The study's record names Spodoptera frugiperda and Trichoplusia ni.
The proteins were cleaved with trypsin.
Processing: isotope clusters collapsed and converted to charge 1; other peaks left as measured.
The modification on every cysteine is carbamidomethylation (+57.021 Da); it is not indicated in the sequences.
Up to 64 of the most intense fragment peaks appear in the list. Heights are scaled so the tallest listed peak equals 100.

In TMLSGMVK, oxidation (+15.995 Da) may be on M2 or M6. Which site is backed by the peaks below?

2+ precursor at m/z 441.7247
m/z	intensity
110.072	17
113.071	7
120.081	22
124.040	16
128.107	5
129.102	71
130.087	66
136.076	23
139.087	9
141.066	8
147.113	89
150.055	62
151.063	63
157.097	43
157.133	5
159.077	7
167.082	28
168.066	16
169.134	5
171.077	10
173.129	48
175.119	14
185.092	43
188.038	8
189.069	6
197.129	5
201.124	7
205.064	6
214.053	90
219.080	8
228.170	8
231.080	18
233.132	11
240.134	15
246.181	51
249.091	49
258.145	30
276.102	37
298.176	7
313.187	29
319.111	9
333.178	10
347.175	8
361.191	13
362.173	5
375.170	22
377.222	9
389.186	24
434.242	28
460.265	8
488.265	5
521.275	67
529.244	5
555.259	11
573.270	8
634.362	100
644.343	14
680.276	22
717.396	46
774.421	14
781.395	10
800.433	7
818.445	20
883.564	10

Supporting ion data: b2 at 249.091, y5 at 521.275 and y6 at 634.362. Fit: M2, not M6. Modification site M2, peptide TM[Oxidation]LSGMVK.

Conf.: near certain
Fragment assignments: 634.36 [y6]; 147.11 [y1]; 129.10 [y1-H2O]; 521.28 [y5]; 130.09 [y1-NH3]; 246.18 [y2]; 249.09 [b2]; 717.40 [y7-CH4SO]; 185.09 [b2-CH4SO]; 276.10 [int SGM]; 258.15 [int LSG]; 434.24 [y4]; 389.19 [int LSGM]; 375.17 [int SGMV]; 231.08 [b2-H2O]; 240.13 [int LSG-H2O]; 781.40 [y7]; 377.22 [y3]; 573.27 [b6-CH4SO]; 228.17 [y2-H2O]; 298.18 [b3-CH4SO]; 362.17 [b3]